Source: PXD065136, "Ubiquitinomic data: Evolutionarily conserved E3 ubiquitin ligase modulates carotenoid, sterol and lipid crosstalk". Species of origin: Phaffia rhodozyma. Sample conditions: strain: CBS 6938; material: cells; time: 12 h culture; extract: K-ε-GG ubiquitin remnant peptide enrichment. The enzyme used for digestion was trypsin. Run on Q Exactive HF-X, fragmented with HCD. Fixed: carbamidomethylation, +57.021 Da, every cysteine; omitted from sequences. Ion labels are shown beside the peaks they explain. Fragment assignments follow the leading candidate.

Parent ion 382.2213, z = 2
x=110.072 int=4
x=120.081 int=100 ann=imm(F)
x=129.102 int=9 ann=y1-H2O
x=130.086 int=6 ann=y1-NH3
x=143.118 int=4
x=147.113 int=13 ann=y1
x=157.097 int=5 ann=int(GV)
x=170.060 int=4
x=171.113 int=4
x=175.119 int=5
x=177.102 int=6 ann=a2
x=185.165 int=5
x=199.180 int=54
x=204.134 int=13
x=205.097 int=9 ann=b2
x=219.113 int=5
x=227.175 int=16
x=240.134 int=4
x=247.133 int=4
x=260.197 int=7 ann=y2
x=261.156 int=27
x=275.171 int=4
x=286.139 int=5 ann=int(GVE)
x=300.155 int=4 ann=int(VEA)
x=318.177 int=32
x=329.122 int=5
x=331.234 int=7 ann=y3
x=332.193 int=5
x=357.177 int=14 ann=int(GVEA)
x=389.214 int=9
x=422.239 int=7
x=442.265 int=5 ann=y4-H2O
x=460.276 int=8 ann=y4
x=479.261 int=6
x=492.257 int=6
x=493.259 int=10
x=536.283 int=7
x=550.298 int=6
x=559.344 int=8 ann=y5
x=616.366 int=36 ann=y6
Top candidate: FGVEAIK (prob. 0.99)
Calculated monoisotopic mass: 762.4276 Da
Precursor error: +0.6 ppm
Intensity explained: 50%
Observed mass: 762.428 Da